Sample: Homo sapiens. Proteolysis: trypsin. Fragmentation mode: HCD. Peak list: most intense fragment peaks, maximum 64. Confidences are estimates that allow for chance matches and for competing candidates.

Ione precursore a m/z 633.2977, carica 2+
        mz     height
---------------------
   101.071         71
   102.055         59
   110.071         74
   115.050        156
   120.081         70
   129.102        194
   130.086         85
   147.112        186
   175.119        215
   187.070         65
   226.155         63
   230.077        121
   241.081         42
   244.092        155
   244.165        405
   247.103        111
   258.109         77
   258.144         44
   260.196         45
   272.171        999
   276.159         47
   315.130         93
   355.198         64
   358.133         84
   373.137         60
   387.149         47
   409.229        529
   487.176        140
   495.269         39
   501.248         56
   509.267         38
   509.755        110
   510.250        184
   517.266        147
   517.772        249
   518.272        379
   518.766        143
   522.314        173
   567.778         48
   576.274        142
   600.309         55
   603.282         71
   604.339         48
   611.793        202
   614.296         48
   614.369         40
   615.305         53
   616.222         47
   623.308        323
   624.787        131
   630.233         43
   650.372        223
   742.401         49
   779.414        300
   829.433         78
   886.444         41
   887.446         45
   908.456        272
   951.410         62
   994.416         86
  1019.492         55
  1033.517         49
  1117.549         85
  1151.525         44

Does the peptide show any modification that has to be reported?
Yes, record carbamylation on the N-terminus.

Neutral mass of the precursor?
1264.581 Da, calculated as (m/z − 1.00728) × 2.

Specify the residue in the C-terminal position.
Arginine [R].

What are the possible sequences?
[Carbamyl]-ADQEEQIHPR
Assignment confidence: 0.99

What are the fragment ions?
101.071,immonium Q
102.055,immonium E
110.071,immonium H
115.050,b1
175.119,y1
230.077,b2
244.092,internal DQ
258.109,internal QE
272.171,y2
358.133,b3
373.137,internal DQE
387.149,internal QEE
409.229,y3
487.176,b4
509.755,y8-H2O²⁺
510.250,y8-NH3²⁺
518.766,y8²⁺
522.314,y4
576.274,y9²⁺
616.222,b5
624.787,precursor-NH3²⁺
650.372,y5
779.414,y6
908.456,y7
994.416,b8
1019.492,y8-NH3

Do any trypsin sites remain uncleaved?
None present.

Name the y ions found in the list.
y1, y2, y3, y4, y5, y6, y7, y8 and y9.